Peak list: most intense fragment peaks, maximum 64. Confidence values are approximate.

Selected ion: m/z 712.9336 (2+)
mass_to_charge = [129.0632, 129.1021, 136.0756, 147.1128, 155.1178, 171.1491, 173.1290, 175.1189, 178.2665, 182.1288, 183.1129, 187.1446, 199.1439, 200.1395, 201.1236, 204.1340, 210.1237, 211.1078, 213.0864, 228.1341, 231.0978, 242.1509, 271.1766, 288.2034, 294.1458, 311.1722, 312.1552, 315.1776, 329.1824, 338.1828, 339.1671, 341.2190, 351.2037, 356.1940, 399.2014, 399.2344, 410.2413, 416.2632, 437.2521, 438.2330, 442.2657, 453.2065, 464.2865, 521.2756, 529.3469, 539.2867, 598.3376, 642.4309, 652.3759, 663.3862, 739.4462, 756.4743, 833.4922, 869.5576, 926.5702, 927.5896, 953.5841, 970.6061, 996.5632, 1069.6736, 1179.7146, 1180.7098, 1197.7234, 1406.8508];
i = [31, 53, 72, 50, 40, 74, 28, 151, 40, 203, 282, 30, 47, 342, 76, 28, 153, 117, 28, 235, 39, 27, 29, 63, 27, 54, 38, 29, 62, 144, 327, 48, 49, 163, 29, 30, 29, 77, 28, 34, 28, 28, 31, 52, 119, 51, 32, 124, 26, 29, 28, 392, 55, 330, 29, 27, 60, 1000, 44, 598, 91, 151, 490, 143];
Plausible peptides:
1. QVQVTLNLLQLR | confident
Theoretical neutral mass: 1423.8511 Da
Error: +1.1 ppm
Explained intensity: 81%
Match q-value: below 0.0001
From protein: Coiled-coil domain-containing protein 39 (g.26357, A0A1B6ELZ2)
Residues: 559-570
Observed mass: 1423.853 Da
Annotated peaks:
* 173.13 = internal VT-CO
* 175.12 = y1
* 183.11 = internal VT-H2O
* 200.14 = a2
* 201.12 = internal VT
* 210.12 = b2-H2O
* 211.11 = b2-NH3
* 228.13 = b2
* 242.15 = internal LQ
* 271.18 = y2-NH3
* 288.20 = y2
* 311.17 = internal QVT-H2O
* 329.18 = internal QVT
* 338.18 = b3-H2O
* 339.17 = b3-NH3
* 341.22 = internal LNL
* 356.19 = b3
* 399.23 = y3-NH3
* 416.26 = y3
* 437.25 = b4-H2O
* 438.23 = b4-NH3
* 442.27 = internal QVTL
* 529.35 = y4
* 539.29 = b5-NH3
* 642.43 = y5
* 739.45 = y6-NH3
* 756.47 = y6
* 869.56 = y7
* 953.58 = y8-NH3
* 970.61 = y8
* 1069.67 = y9
* 1179.71 = y10-H2O
* 1180.71 = y10-NH3
* 1197.72 = y10

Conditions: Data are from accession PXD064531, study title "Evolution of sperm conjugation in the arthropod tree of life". Sample conditions: organism: Cuerna striata; material: spermatostyles (pooled from several males); extract: SDS-PAGE gel slice, in-gel tryptic digest; fraction: gel slice 2. Proteins were proteolysed with trypsin. The peptides were measured on Orbitrap Fusion Lumos.